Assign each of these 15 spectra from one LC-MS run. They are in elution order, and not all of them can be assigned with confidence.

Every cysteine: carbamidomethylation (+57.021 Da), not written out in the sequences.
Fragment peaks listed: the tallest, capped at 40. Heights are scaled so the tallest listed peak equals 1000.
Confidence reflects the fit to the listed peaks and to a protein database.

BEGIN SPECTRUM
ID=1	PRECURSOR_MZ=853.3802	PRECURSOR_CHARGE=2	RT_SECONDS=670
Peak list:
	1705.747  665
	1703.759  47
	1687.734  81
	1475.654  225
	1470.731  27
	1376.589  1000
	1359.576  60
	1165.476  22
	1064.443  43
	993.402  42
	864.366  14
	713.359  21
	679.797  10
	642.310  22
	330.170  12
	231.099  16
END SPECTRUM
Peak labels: 864.366 -> y8, 993.402 -> y9 +E, 1064.443 -> y10 +A, 1165.476 -> y11 +T, 1376.589 -> y13 +PN, 1475.654 -> y14 +V, 231.099 -> b2 +TE, 330.170 -> b3 +V, 642.310 -> b6 +PNT, 713.359 -> b7 +A, 1359.576 -> y13-NH3, 679.797 -> y13-H2O²⁺, 1705.747 -> precursor
Match: TEVPNTAEDDDAATEK, 0.90

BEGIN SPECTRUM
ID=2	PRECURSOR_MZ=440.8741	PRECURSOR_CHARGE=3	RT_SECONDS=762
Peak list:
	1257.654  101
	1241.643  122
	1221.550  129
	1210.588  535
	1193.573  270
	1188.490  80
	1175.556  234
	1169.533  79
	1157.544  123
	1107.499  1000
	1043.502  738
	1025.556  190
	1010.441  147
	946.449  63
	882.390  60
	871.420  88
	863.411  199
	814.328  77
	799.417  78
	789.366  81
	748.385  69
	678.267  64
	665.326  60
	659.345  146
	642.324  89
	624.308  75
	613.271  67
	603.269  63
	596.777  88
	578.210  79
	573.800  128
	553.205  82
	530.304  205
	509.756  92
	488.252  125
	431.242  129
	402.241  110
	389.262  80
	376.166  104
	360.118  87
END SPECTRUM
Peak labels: 431.242 -> y3 +HFK, 530.304 -> y4 +V, 748.385 -> y6 +AM[Oxidation], 863.411 -> y7 +D, 1010.441 -> y8 +M[Oxidation], 1107.499 -> y9 +P, 1221.550 -> y10 +N, 799.417 -> y7-CH4SO, 946.449 -> y8-CH4SO, 1043.502 -> y9-CH4SO, 1157.544 -> y10-CH4SO
Match: VNPM[Oxidation]DAM[Oxidation]VHFK, 0.99

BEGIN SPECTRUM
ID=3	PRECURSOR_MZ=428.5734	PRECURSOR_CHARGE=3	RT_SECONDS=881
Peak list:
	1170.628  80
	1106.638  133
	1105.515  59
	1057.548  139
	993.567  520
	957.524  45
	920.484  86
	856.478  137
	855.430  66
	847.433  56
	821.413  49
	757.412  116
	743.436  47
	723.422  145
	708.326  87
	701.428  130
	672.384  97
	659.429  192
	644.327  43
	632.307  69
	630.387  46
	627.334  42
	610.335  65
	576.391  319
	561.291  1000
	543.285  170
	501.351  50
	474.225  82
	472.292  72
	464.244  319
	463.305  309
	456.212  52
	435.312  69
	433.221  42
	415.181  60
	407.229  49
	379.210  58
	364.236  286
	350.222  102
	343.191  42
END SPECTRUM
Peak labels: 464.244 -> y4, 561.291 -> y5 +P, 708.326 -> y6 +M[Oxidation], 821.413 -> y7 +I, 920.484 -> y8 +V, 1057.548 -> y9 +H, 1170.628 -> y10 +L, 364.236 -> b3 +LLH, 463.305 -> b4 +V, 576.391 -> b5 +I, 723.422 -> b6 +M[Oxidation], 543.285 -> y5-H2O, 644.327 -> y6-CH4SO, 757.412 -> y7-CH4SO, 856.478 -> y8-CH4SO, 659.429 -> b6-CH4SO, 435.312 -> a4, 350.222 -> internal LHV
Match: LLHVIM[Oxidation]PSTEK, 0.99

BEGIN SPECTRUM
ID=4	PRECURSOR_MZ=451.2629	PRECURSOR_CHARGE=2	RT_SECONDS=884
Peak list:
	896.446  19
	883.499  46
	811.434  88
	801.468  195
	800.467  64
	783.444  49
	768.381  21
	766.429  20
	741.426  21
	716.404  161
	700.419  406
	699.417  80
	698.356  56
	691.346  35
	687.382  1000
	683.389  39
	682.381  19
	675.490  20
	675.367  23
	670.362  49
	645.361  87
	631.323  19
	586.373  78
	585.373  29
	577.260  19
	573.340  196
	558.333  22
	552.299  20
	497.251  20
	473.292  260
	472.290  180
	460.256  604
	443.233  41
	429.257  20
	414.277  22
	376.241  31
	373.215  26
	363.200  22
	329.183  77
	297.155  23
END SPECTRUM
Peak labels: 363.200 -> y3 +TSR, 460.256 -> y4 +P, 573.340 -> y5 +I, 687.382 -> y6 +N, 800.467 -> y7 +L, 329.183 -> b3 +TLN, 443.233 -> y4-NH3, 670.362 -> y6-NH3, 783.444 -> y7-NH3
Match: TLNIPTSR, 0.99

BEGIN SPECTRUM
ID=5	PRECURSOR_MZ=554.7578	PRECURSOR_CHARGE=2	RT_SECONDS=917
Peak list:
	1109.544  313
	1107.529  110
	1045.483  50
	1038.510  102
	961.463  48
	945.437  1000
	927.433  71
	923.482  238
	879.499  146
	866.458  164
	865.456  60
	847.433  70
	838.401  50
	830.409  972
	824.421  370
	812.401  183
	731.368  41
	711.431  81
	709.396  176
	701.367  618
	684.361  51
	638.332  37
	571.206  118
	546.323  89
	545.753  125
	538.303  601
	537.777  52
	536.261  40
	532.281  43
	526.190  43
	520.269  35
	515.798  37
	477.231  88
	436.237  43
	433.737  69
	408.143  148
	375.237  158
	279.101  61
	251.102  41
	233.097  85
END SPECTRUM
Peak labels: 375.237 -> y3 +TVR, 538.303 -> y4 +Y, 701.367 -> y5 +Y, 830.409 -> y6 +E, 945.437 -> y7 +D, 279.101 -> b2 +YD, 408.143 -> b3 +E, 571.206 -> b4 +Y, 812.401 -> y6-H2O, 927.433 -> y7-H2O, 251.102 -> a2, 545.753 -> precursor-H2O²⁺
Match: YDEYYTVR, 0.99

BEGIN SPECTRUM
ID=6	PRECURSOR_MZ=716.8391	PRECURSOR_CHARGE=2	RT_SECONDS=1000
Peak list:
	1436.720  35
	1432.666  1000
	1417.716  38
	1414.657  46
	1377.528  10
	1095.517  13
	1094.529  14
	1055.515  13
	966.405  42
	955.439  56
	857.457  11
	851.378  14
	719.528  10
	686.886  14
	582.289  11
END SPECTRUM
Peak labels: 851.378 -> y7, 966.405 -> y8 +D, 582.289 -> b5, 1432.666 -> precursor
Match: [Gln->pyro-Glu]-QQVKDEEDLSMK, 0.60 / other, 0.40

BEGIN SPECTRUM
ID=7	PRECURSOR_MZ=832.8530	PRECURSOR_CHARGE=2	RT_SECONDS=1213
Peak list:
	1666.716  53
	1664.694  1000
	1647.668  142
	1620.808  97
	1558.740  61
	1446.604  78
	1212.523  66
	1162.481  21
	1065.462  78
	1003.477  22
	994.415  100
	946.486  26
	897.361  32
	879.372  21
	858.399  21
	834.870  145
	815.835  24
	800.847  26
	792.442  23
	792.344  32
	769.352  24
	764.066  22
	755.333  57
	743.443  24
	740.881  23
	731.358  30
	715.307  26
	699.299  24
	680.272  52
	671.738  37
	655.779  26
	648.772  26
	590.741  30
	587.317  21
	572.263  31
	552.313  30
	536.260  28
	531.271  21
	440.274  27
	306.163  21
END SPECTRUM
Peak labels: 879.372 -> y7, 994.415 -> y8 +D, 1065.462 -> y9 +A, 1212.523 -> y10 +F, 680.272 -> y11²⁺ +M[Oxidation], 1446.604 -> y12 +S, 800.847 -> precursor-CH4SO²⁺, 1664.694 -> precursor
Match: FASM[Oxidation]FADM[Oxidation]DDNLQK, 0.90

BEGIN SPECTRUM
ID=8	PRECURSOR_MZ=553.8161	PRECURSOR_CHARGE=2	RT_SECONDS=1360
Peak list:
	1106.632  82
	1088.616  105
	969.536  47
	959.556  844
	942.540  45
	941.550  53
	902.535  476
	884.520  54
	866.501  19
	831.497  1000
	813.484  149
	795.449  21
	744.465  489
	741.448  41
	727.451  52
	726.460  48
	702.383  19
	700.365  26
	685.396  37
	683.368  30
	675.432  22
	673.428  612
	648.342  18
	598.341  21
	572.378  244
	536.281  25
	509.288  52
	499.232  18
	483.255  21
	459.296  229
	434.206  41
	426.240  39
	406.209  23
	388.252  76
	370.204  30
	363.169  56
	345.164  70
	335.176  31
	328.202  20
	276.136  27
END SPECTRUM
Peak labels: 459.296 -> y4, 572.378 -> y5 +I, 673.428 -> y6 +T, 744.465 -> y7 +A, 831.497 -> y8 +S, 902.535 -> y9 +A, 959.556 -> y10 +G, 276.136 -> b3 +FGA, 363.169 -> b4 +S, 434.206 -> b5 +A, 648.342 -> b7 +TI, 726.460 -> y7-H2O, 813.484 -> y8-H2O, 884.520 -> y9-H2O, 941.550 -> y10-H2O, 335.176 -> a4, 406.209 -> a5, 1106.632 -> precursor
Match: FGASATIAQLK, 0.99

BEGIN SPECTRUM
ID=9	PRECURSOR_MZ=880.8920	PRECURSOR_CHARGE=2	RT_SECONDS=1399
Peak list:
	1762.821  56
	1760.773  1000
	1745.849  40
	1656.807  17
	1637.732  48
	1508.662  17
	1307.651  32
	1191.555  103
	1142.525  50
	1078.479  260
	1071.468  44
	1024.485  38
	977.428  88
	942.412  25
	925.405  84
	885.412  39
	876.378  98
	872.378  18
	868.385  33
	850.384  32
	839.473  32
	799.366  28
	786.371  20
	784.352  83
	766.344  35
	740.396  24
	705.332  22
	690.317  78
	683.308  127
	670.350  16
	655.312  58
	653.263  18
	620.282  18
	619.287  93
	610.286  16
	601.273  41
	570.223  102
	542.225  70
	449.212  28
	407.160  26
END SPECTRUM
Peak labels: 619.287 -> y5, 690.317 -> y6 +A, 876.378 -> y8 +GE, 977.428 -> y9 +T, 1078.479 -> y10 +T, 1191.555 -> y11 +I, 799.366 -> y15²⁺, 407.160 -> b4, 570.223 -> b5 +Y, 683.308 -> b6 +I, 784.352 -> b7 +T, 885.412 -> b8 +T, 942.412 -> b9 +G, 1071.468 -> b10 +E, 1142.525 -> b11 +A, 601.273 -> y5-H2O, 1508.662 -> y14-H2O, 766.344 -> b7-H2O, 542.225 -> a5, 655.312 -> a6, 872.378 -> precursor-NH3²⁺, 1760.773 -> precursor
Match: YADGYITTGEAPEDMK, 0.99

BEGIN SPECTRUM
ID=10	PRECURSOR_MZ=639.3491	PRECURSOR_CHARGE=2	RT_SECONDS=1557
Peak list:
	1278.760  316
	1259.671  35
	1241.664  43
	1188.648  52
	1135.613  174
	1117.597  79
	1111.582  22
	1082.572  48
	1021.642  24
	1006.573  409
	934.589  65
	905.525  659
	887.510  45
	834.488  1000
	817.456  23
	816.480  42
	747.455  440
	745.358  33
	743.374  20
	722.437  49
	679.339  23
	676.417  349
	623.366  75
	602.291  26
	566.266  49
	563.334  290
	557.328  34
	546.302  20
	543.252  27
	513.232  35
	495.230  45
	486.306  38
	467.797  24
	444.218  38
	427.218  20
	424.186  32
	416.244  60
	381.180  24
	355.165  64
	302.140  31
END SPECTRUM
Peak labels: 563.334 -> y4, 676.417 -> y5 +I, 747.455 -> y6 +A, 834.488 -> y7 +S, 905.525 -> y8 +A, 1006.573 -> y9 +T, 1135.613 -> y10 +E, 546.302 -> y4-NH3, 816.480 -> y7-H2O, 817.456 -> y7-NH3, 887.510 -> y8-H2O, 1117.597 -> y10-H2O, 1188.648 -> y11-H2O, 355.165 -> b4-H2O, 513.232 -> b6-H2O
Match: AAETASAIFLQR, 0.99

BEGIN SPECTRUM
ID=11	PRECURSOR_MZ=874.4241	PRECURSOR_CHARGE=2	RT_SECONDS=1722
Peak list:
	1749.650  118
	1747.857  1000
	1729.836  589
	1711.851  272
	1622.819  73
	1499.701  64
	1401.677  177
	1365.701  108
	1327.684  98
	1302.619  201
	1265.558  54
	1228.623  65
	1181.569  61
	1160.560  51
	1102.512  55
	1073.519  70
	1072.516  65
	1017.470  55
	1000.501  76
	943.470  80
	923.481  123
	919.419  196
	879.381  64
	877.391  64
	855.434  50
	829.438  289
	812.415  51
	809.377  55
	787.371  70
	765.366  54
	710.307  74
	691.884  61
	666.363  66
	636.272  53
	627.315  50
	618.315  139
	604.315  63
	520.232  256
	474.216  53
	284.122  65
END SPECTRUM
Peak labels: 520.232 -> y5, 829.438 -> y8 +PLV, 943.470 -> y9 +N, 1072.516 -> y10 +E, 1302.619 -> y12 +TE, 1401.677 -> y13 +V, 765.366 -> y14²⁺ +Q, 919.419 -> b8, 1228.623 -> b11 +PLV, 812.415 -> y8-NH3, 787.371 -> b7-H2O, 1499.701 -> b14-NH3, 1747.857 -> precursor, 1073.519 -> y10 M+1
Match: AFQVTEENPLVGCAGR, 0.90

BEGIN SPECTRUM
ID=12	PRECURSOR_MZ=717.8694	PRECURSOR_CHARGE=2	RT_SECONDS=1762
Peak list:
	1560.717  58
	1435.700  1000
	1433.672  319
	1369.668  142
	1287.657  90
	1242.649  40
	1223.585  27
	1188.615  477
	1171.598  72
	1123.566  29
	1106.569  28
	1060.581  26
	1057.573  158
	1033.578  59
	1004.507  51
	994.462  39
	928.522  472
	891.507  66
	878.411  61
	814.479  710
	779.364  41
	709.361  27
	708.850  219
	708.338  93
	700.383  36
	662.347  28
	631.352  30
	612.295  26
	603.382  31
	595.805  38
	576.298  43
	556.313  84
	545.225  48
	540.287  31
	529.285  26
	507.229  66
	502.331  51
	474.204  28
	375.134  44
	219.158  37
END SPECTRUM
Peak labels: 502.331 -> y4, 603.382 -> y5 +T, 814.479 -> y7 +PN, 928.522 -> y8 +N, 1057.573 -> y9 +E, 529.285 -> y9²⁺, 1188.615 -> y10 +M, 1287.657 -> y11 +V, 507.229 -> b4, 1171.598 -> y10-NH3, 709.361 -> precursor-NH3²⁺, 375.134 -> internal MEN, 474.204 -> internal VMEN
Match: FVMENPNTLITR, 0.90

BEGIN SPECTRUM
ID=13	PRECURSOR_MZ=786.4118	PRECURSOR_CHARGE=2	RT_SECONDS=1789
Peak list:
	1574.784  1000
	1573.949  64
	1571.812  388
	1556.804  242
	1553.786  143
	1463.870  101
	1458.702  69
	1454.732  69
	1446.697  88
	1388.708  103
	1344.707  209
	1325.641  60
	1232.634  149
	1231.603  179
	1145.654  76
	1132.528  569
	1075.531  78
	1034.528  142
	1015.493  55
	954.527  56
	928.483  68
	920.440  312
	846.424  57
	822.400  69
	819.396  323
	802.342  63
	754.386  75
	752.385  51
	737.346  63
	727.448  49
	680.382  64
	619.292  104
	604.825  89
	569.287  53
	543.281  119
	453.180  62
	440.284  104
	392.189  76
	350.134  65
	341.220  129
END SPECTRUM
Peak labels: 619.292 -> y5, 1132.528 -> y10, 1231.603 -> y11 +V, 1344.707 -> y12 +I, 341.220 -> b3 +VQI, 440.284 -> b4 +V, 1454.732 -> y13-H2O, 1571.812 -> precursor
Match: VQIVGDDLLCTNPK, 0.90

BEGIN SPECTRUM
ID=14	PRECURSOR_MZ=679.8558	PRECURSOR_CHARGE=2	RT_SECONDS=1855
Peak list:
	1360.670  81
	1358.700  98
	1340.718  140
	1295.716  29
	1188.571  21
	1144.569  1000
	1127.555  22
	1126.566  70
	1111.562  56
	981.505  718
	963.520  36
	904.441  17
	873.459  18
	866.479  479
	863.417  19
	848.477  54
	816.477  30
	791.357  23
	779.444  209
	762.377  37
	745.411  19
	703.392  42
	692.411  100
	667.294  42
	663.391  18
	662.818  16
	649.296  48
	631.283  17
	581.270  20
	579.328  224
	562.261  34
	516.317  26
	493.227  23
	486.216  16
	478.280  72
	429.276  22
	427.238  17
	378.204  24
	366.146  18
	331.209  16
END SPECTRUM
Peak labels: 331.209 -> y3 +GVR, 478.280 -> y4 +F, 579.328 -> y5 +T, 692.411 -> y6 +L, 779.444 -> y7 +S, 866.479 -> y8 +S, 981.505 -> y9 +D, 1144.569 -> y10 +Y, 378.204 -> b3 +TLY, 493.227 -> b4 +D, 667.294 -> b6 +SS, 1126.566 -> y10-H2O, 762.377 -> b7-H2O, 863.417 -> b8-H2O, 1358.700 -> precursor
Match: TLYDSSLTFGVR, 0.99

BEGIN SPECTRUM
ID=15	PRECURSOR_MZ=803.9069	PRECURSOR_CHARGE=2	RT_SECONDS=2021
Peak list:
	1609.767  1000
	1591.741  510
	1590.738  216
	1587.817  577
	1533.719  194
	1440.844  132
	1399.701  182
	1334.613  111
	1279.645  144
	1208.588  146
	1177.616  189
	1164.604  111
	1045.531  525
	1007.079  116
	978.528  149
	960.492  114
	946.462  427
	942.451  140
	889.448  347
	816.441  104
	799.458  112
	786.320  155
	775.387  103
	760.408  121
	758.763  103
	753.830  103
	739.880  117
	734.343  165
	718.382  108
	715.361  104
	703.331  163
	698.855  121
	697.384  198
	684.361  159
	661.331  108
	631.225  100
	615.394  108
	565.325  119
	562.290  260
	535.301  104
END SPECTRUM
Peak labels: 889.448 -> y8, 946.462 -> y9 +G, 1045.531 -> y10 +V, 1208.588 -> y11 +Y, 1279.645 -> y12 +A, 562.290 -> b5, 718.382 -> b7 +VG, 775.387 -> b8 +G
Match: DLVAYVGGVDLTNDR, 0.90

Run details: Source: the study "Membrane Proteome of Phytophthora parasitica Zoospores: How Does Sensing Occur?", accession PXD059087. This one is from Phytophthora nicotianae. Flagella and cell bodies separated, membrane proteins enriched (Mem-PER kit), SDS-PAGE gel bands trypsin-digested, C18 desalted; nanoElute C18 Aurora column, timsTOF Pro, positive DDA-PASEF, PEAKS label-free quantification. Sample conditions: material: zoospore flagella membrane fraction; time: zoospore stage; medium: V8 liquid medium, then 2% water agar for 7 days, zoospores released in water; extract: membrane-enriched (Mem-PER), SDS-PAGE gel band in-gel tryptic digest. The enzyme used for digestion was trypsin. Acquired on timsTOF Pro.